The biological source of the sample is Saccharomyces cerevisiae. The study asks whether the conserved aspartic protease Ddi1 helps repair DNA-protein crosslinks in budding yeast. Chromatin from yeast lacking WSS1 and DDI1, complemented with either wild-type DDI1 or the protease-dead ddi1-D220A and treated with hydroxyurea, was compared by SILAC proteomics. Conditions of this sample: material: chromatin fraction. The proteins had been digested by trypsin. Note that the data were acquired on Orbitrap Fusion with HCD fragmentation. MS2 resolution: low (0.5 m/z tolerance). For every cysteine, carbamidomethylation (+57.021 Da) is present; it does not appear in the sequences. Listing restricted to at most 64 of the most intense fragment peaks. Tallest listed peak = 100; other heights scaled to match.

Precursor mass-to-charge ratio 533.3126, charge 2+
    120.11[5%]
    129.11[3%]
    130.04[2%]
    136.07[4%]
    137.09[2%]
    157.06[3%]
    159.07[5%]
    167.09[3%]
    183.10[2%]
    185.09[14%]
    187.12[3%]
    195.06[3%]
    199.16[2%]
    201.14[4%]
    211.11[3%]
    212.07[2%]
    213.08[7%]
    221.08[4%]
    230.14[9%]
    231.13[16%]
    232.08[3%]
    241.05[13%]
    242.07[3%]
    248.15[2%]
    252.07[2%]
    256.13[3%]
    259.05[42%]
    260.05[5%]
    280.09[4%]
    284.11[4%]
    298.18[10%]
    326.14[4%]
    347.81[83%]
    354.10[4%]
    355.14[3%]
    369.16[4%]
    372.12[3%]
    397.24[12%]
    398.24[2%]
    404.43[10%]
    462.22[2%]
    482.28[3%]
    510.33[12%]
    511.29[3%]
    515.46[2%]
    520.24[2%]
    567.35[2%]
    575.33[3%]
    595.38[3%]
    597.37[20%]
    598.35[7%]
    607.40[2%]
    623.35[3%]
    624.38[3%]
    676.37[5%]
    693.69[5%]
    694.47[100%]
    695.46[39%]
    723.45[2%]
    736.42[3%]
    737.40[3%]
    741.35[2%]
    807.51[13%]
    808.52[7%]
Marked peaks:
185.09: y1
298.18: y2
397.24: y3
510.33: y4
597.37: y5
694.47: y6
347.81: y6²⁺
807.51: y7
404.43: y7²⁺
259.05: b2
372.12: b3
167.09: y1-H2O
676.37: y6-H2O
241.05: b2-H2O
354.10: b3-H2O
231.13: a2
398.24: y3 isotope
511.29: y4 isotope
598.35: y5 isotope
695.46: y6 isotope
808.52: y7 isotope
Top hit: EELPSLVLR[Label:13C(6)15N(4)], 0.99
PTMs: a heavy SILAC label on R9; Error: +0.1 ppm; Backbone bonds with an ion: 7 of 8; Source protein: Multifunctional protein URA2 (URA2, P07259); Position in protein: 903-911; Protein's organism: Saccharomyces cerevisiae; Order taken from the database: none